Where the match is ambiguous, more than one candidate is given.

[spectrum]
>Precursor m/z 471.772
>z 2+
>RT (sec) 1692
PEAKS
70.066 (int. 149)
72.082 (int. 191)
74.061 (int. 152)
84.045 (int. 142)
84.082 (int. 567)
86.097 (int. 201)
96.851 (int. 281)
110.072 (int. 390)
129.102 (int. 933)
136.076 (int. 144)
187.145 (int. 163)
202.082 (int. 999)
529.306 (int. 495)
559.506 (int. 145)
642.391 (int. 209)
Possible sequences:
1. SNVLERPK - 90%
Modifications: none
Calculated monoisotopic mass: 941.5294 Da
Bond coverage: 3 of 7
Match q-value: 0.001
Measured neutral mass: 941.529 Da
Residues whose order the peaks leave open: S1-N2, E5-K8
Fragment matches:
- 70.066: P immonium
- 72.082: V immonium
- 84.045: E-H2O immonium
- 84.082: K-NH3 immonium
- 86.097: L/I immonium
- 129.102: y1-H2O
- 202.082: b2
- 529.306: y4
- 642.391: y5

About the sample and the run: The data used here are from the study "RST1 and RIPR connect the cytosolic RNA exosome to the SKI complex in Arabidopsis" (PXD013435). The sample was sourced from Arabidopsis thaliana. Recorded for this sample: strain: Col-0; material: flower buds. Digestion: trypsin. The experiment used Q Exactive as its mass spectrometer.